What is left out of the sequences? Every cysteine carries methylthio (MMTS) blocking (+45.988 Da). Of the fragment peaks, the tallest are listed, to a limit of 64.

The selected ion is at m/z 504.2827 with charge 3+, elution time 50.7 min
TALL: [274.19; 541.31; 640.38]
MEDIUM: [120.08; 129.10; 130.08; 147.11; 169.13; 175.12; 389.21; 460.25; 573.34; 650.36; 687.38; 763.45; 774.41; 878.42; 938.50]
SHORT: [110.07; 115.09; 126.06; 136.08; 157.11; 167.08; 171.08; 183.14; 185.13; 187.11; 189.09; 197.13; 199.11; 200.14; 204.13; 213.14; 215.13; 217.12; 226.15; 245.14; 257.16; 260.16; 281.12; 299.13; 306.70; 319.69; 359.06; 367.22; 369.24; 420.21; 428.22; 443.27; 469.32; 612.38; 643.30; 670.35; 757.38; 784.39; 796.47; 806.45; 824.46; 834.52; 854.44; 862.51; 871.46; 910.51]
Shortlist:
- IVRGDVPSNLADVR - confident
PTMs: none; Calculated monoisotopic mass: 1509.8263 Da; Share of listed intensity explained: 64%; Cleavages seen: 9 of 13; Residues whose order the peaks leave open: I1-D5
Peak assignments: 169.13 (internal-VP-CO) | 175.12 (y1) | 185.13 (internal-LA) | 197.13 (internal-VP) | 257.16 (y2-NH3) | 274.19 (y2) | 281.12 (internal-PSN-H2O) | 299.13 (internal-PSN) | 389.21 (y3) | 428.22 (internal-VRGD) | 460.25 (y4) | 541.31 (b5) | 573.34 (y5) | 612.38 (a6) | 640.38 (b6) | 670.35 (y6-NH3) | 687.38 (y6) | 757.38 (y7-NH3) | 774.41 (y7) | 796.47 (a8) | 806.45 (b8-H2O) | 824.46 (b8) | 854.44 (y8-NH3) | 871.46 (y8) | 910.51 (a9) | 938.50 (b9)

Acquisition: The origin of the sample is Solanum tuberosum. Enzyme: trypsin. Recorded on Q Exactive.